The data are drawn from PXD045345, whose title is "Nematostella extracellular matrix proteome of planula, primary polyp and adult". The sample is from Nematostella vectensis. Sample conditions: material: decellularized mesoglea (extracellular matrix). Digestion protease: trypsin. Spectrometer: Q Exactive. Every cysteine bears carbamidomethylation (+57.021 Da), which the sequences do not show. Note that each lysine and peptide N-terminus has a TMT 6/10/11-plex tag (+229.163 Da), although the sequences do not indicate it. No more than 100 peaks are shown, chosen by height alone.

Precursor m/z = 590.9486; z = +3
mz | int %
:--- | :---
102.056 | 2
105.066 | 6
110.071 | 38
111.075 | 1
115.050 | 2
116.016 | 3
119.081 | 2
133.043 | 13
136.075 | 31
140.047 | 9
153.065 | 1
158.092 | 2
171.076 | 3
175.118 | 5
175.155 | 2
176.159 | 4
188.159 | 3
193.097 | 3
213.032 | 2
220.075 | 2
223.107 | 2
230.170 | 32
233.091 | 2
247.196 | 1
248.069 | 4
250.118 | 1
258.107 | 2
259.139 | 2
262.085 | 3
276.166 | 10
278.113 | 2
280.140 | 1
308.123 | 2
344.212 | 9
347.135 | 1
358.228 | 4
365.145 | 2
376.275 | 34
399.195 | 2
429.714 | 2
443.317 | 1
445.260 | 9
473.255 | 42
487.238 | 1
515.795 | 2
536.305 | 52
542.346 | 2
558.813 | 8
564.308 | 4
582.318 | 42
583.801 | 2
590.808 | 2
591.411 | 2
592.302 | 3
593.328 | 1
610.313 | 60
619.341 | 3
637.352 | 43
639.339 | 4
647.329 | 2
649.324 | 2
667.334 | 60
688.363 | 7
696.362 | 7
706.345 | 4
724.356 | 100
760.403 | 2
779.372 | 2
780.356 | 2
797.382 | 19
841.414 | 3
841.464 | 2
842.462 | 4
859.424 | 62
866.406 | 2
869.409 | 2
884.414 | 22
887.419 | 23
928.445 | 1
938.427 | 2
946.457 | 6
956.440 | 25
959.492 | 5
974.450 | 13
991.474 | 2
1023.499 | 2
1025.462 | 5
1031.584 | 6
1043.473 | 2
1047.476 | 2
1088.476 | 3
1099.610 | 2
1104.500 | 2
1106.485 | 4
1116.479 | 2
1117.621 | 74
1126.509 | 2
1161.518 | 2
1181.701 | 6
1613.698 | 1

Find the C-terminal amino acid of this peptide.
Residue: lysine (K).

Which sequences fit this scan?
NEHGGYSCTCK (0.99)

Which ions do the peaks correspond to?
102.056 -> immonium E; 110.071 -> immonium H; 111.075 -> immonium H iso1; 115.050 -> int(GG); 133.043 -> immonium C(cam); 136.075 -> immonium Y; 220.075 -> int(SC-CO); 230.170 -> tag ion; 248.069 -> int(SC); 262.085 -> int(CT); 278.113 -> int(GGY); 308.123 -> int(GYS); 344.212 -> b1; 365.145 -> int(GGYS); 376.275 -> y1; 399.195 -> y4²⁺; 445.260 -> a2; 473.255 -> b2; 536.305 -> y2; 582.318 -> a3; 610.313 -> b3; 619.341 -> y3-H2O; 637.352 -> y3; 639.339 -> a4; 649.324 -> b4-H2O; 667.334 -> b4; 696.362 -> a5; 706.345 -> b5-H2O; 724.356 -> b5; 779.372 -> y4-H2O; 780.356 -> y4-NH3; 797.382 -> y4; 859.424 -> a6; 866.406 -> y5-H2O; 869.409 -> b6-H2O; 884.414 -> y5; 887.419 -> b6; 946.457 -> a7; 956.440 -> b7-H2O; 974.450 -> b7; 1047.476 -> y6; 1104.500 -> y7; 1116.479 -> b8-H2O; 1161.518 -> y8

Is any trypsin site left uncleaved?
Count: 0.